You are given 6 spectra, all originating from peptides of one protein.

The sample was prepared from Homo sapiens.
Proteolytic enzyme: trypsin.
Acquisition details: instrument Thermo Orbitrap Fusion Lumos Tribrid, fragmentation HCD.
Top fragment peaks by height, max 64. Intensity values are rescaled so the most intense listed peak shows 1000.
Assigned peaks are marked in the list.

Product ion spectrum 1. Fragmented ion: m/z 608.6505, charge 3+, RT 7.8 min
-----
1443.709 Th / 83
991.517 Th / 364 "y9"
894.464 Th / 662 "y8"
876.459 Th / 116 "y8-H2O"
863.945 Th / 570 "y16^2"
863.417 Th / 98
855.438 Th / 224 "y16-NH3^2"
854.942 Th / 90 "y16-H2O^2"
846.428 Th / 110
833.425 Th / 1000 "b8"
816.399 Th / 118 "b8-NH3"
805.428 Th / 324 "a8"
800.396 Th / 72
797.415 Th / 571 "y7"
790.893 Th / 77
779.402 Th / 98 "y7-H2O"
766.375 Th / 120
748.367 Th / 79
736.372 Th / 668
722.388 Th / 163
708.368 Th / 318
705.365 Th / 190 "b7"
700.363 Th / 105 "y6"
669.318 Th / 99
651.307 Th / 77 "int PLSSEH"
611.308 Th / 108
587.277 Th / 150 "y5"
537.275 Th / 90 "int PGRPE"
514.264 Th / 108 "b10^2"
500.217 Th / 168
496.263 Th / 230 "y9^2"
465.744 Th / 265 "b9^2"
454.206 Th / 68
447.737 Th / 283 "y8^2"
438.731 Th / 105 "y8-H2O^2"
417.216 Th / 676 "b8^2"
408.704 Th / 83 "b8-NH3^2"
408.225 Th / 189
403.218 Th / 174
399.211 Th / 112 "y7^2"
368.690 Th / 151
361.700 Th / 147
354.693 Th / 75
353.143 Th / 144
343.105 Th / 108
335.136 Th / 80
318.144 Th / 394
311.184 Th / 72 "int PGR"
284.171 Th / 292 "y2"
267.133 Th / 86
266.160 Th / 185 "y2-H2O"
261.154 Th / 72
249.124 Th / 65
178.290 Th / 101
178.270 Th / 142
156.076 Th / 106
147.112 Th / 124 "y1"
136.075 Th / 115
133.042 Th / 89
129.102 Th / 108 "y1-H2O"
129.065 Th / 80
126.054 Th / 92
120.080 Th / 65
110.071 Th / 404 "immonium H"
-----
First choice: PPGRPEAQPPPLSSEHK
Probability: 0.98

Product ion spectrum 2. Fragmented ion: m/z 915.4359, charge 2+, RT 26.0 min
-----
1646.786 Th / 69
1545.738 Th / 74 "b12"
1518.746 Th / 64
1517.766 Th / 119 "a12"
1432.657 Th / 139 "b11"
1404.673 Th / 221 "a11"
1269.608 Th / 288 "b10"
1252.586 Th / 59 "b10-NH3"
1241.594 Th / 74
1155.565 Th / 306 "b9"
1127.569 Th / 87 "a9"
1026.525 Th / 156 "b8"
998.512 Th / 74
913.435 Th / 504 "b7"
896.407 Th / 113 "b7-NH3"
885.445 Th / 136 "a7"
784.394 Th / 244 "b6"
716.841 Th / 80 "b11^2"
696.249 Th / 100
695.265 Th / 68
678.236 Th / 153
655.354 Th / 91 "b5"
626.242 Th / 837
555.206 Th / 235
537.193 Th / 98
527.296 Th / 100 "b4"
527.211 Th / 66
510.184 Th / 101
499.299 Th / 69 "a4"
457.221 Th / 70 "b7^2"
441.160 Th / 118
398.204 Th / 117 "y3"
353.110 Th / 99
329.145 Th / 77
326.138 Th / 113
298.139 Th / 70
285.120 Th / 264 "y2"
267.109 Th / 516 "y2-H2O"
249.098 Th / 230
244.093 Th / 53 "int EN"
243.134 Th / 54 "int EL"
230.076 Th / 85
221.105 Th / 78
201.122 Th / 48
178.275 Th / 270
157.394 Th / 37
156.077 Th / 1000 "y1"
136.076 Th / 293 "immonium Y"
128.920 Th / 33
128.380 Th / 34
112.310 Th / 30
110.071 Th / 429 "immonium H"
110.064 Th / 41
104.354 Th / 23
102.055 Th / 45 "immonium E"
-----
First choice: RLQEQEELENYIEH
Probability: 0.99

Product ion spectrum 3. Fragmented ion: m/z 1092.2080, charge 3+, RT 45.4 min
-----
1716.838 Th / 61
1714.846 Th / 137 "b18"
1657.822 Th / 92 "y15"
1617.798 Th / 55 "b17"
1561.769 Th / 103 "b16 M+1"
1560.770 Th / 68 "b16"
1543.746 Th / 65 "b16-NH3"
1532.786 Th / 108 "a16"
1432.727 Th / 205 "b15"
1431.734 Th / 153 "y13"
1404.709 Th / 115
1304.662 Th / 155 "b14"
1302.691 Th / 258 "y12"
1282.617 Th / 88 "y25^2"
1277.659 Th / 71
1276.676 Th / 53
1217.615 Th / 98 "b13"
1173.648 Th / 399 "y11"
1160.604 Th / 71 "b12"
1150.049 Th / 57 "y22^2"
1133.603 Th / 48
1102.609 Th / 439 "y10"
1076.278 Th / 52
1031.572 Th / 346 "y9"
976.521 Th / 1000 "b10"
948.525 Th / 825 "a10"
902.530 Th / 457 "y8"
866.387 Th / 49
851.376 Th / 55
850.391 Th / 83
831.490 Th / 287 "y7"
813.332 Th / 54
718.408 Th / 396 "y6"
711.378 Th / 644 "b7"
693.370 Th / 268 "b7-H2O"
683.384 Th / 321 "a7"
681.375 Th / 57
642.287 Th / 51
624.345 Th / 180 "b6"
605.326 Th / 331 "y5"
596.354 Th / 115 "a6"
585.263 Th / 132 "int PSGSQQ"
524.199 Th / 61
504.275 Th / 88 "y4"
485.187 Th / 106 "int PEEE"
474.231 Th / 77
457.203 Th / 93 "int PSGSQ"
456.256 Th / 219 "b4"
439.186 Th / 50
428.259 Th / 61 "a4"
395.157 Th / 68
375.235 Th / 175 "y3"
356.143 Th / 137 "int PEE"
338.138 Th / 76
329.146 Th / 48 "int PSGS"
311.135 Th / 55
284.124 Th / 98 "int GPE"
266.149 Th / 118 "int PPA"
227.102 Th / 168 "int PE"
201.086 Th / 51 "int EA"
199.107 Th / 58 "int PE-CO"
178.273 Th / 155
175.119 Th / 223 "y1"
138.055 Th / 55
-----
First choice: ALDRPASPPAPSGSQQGPEEEAAEALLTETVR
Probability: 0.99

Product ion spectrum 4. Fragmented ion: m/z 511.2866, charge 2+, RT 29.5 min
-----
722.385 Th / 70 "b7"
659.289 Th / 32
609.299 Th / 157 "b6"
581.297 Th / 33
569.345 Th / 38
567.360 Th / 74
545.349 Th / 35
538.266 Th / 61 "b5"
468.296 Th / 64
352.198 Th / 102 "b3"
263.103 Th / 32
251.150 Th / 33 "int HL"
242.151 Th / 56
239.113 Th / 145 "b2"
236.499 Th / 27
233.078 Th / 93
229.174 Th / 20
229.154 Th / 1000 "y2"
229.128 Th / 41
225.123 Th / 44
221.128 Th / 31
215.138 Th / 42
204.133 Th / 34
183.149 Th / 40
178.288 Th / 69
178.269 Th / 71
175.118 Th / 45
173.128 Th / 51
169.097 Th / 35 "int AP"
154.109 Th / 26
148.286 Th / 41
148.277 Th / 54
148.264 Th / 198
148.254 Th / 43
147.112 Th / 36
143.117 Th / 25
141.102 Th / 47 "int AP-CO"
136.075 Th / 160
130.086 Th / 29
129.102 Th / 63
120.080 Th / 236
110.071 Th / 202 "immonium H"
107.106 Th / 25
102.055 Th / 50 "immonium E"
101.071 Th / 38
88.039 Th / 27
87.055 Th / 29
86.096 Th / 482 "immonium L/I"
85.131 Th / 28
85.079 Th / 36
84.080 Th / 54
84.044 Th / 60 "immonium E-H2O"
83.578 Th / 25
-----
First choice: THLGEALAPL
Probability: 0.99

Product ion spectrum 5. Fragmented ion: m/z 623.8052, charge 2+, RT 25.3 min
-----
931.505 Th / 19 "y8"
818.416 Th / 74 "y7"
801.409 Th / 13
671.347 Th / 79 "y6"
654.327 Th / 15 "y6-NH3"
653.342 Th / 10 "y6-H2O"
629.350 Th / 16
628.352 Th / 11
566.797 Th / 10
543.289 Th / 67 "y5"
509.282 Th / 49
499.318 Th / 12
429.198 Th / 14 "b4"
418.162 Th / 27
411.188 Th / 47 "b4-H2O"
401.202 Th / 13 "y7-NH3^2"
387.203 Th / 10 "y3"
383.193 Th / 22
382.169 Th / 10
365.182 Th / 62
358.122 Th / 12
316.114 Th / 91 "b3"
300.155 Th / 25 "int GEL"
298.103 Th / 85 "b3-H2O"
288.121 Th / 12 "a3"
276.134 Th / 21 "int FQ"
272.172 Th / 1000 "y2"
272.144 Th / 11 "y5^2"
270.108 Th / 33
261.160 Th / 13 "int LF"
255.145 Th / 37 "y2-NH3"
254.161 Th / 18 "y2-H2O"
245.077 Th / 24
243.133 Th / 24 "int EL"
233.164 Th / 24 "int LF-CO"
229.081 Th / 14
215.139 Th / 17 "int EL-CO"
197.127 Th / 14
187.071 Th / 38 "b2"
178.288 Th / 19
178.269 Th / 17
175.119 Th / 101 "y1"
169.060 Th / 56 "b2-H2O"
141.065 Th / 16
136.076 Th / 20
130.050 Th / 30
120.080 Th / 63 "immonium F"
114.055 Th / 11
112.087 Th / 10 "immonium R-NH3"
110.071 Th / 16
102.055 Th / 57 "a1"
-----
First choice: EGELFQGVDPR
Probability: 0.99

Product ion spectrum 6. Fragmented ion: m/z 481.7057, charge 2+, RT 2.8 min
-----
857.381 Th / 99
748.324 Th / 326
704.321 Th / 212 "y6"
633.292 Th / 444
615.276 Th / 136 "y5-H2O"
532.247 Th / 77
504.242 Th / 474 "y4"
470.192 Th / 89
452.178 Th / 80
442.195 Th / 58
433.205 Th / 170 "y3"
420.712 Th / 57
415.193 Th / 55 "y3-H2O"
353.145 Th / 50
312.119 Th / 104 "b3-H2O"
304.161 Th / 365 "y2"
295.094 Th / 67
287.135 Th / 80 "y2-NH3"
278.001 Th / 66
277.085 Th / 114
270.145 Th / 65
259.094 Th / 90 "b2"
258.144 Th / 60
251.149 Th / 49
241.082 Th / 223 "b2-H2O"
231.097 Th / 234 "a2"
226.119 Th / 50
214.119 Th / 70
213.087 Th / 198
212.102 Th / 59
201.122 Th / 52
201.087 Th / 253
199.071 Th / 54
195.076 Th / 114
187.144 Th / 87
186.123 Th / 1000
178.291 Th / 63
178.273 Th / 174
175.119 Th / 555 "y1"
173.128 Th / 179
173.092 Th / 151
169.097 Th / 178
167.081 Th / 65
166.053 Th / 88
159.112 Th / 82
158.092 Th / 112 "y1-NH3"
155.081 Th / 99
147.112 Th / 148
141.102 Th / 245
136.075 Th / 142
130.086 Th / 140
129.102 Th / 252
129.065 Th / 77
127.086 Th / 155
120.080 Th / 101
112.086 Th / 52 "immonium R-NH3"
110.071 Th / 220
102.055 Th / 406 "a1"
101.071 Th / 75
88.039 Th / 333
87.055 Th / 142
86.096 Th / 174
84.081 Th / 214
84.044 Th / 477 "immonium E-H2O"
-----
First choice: EEAEAEER
Probability: 0.99

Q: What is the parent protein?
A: Neurosecretory protein VGF (VGF, O15240).

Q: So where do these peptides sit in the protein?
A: PPGRPEAQPPPLSSEHK (24-40), EGELFQGVDPR (70-80), ALDRPASPPAPSGSQQGPEEEAAEALLTETVR (89-120), THLGEALAPL (256-265), EEAEAEER (588-595), RLQEQEELENYIEH (596-609).

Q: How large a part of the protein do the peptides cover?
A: 92 of 615 residues; coverage 15%.